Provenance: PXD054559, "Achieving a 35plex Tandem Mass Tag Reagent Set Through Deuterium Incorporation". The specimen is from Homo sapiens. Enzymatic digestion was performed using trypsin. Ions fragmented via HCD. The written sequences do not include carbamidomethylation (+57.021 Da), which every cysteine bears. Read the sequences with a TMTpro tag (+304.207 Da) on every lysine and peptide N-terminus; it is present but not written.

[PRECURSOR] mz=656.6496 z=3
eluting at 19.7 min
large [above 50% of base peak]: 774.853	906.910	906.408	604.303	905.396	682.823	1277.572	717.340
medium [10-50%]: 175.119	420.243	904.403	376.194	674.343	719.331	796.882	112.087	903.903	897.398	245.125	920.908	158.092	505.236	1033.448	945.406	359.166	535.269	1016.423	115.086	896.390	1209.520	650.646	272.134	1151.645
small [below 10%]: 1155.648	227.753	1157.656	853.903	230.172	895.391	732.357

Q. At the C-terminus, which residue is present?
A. R, arginine.

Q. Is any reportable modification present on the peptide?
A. Negative.

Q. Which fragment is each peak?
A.
y1 +R	175.119
y3 +NS	376.194
y4 +E	505.236
y5 +V	604.303
y6 +D	719.331
y8 +GE	905.396
y9 +Q	1033.448
y11 +PF	1277.572
y12++ +R	717.340
y13++ +D	774.853
b1 +D	420.243
b2 +D	535.269
b9++	682.823
b10++ +V	732.357
b11++ +E	796.882
b12++ +N	853.903
y1-NH3	158.092
y2-NH3	245.125
y3-NH3	359.166
y9-NH3	1016.423
b3-NH3	674.343
parent-H2O+++	650.646
internal DR	272.134
immonium R-NH3	112.087

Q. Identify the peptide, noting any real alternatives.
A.
* DDRPFQGEDVENSR, 0.99

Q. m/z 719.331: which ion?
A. The m/z 719.331 peak is y6, meaning the last 6 residues (DVENSR), charge 1+.

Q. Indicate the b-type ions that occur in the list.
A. b1, b2, b9, b10, b11 and b12.

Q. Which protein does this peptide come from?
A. Afadin (AFDN, P55196), residues 184 to 197.